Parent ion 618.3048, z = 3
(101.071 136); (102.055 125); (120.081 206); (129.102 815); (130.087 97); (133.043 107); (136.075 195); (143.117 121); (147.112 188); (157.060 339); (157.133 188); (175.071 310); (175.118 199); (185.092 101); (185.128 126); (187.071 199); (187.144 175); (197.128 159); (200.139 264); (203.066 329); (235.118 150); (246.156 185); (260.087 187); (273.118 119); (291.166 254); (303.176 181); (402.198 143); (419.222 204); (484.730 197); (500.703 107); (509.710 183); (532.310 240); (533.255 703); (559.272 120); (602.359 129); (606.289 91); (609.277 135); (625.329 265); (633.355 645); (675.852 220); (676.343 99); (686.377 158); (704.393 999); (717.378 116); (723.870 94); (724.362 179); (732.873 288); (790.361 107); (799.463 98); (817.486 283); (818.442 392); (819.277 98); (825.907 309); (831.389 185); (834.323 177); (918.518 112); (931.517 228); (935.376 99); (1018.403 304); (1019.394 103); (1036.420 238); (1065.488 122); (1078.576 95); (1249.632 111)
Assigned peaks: 147.112 y1, 291.166 y3, 419.222 y4, 532.310 y5, 633.355 y6, 704.393 y7, 817.486 y8, 918.518 y9, 200.139 b2, 559.272 b5, 834.323 b7, 935.376 b8, 1036.420 b9, 129.102 y1-H2O, 130.087 y1-NH3, 402.198 y4-NH3, 686.377 y7-H2O, 799.463 y8-H2O, 1018.403 b9-H2O, 1019.394 b9-NH3, 509.710 b9-H2O 2+, 273.118 internal QGS, 101.071 immonium Q, 102.055 immonium E, 133.043 immonium C(cam)
Shortlist:
* AKTEEC(cam)DTTLATLQGSK (firm, 99%)
Modifications: carbamidomethylation on C6; Chemical formula: C75H129N21O31S; Theoretical neutral mass: 1851.8884 Da; Error: +2.2 ppm; Matched intensity: 45%; Backbone bonds with an ion: 11 of 16; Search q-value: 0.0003; Precursor neutral mass: 1851.893 Da

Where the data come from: Organism: Marchantia polymorpha. The protein sample was treated with trypsin for digestion. Mass spectrometer Q Exactive Plus, fragmentation HCD.